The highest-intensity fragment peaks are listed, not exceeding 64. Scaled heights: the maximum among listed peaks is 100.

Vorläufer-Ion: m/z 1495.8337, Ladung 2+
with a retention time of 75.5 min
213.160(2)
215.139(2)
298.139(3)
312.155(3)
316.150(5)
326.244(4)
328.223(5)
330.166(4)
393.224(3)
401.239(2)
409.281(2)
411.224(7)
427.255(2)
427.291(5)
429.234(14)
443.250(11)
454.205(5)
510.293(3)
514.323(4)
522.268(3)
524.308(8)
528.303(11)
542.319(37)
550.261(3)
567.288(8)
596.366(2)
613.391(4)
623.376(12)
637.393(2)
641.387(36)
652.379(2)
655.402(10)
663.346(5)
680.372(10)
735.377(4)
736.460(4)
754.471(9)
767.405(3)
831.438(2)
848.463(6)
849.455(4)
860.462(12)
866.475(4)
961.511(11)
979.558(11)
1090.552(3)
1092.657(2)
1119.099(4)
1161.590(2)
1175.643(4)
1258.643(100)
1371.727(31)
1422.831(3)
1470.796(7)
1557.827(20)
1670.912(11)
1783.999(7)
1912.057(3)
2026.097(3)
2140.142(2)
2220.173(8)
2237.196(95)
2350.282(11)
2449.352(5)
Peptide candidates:
#1 VDTLIVIPNNQLLSVIPAETPLQEAFR	99%
Modified residues: none | Monoisotopic mass: 2989.6488 Da | Mass error: +1.3 ppm | Matched intensity: 87% | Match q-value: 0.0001 | Order not shown by the fragments: V1-T3, P21-Q23, A25-R27
Matched peaks:
213.160: IV internal
215.139: TL internal
298.139: b3-18
312.155: DTL-18 internal
316.150: b3
326.244: LIV internal
328.223: TLI internal
330.166: DTL internal
393.224: y3
401.239: a4
411.224: b4-18
427.291: TLIV internal
429.234: b4
443.250: DTLI internal
454.205: PNNQ internal
514.323: a5
522.268: y4
524.308: b5-18
542.319: b5
567.288: PNNQL internal
613.391: a6
623.376: b6-18
641.387: b6
680.372: PNNQLL internal
736.460: b7-18
754.471: b7
860.462: y7
961.511: y8
1090.552: y9
1119.099: y20^2
1161.590: y10
1175.643: y21^2
1258.643: y11
1371.727: y12
1470.796: y13
1557.827: y14
1670.912: y15
1783.999: y16
1912.057: y17
2026.097: y18
2140.142: y19
2220.173: y20-17
2237.196: y20
2350.282: y21
2449.352: y22

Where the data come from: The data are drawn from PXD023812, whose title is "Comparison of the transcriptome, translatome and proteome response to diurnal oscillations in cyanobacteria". Species sampled: Synechocystis sp. PCC 6803 substr. GT-I. The sample: strain: PCC 6803 substrain GT-I; material: cells; medium: BG-11; setting: turbidostat photobioreactor, artificial day-night light regime, 7% CO2. The sample was digested using trypsin. Tandem mass spectra were obtained on Q Exactive HF by means of HCD fragmentation.